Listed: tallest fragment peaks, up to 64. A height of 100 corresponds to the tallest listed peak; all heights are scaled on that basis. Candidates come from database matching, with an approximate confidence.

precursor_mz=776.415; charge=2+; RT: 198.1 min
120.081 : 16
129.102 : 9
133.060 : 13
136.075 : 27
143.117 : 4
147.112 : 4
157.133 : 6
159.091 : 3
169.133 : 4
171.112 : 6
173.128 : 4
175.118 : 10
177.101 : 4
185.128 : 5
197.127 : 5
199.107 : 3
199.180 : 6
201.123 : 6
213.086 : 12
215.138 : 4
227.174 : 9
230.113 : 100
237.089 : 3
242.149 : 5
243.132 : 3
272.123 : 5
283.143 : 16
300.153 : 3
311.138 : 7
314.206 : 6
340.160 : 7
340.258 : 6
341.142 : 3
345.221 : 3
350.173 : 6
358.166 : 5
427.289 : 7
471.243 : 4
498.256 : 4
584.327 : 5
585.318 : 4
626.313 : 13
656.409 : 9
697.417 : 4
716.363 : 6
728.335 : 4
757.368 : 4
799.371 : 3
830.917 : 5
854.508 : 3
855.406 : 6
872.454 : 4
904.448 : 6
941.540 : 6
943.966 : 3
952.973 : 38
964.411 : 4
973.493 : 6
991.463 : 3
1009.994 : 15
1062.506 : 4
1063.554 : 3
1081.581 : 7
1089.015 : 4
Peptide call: LLLLDEPTEGIQPN (very high, 99%)
Share of listed intensity explained: 39%
Cleavages seen: 7 of 13
Neutral mass: 1550.815 Da
Explained peaks: y1 at 133.060; y2 at 230.113; y3 at 358.166; y8 at 855.406; b2 at 227.174; b3 at 340.258; b6 at 697.417; b10 at 1081.581; y2-17 at 213.086; y3-18 at 340.160; y3-17 at 341.142; b10-18 at 1063.554; a2 at 199.180; internal-EGI at 300.153; internal-LLDE at 471.243; internal-PTEGI at 498.256; internal-PTEGIQ at 626.313

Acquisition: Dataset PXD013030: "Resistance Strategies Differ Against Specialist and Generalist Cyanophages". Recorded for this sample: organism: Synechococcus; treatment: cyanophage infection. Digestion enzyme: trypsin. Instrument: Q Exactive (fragmentation by HCD).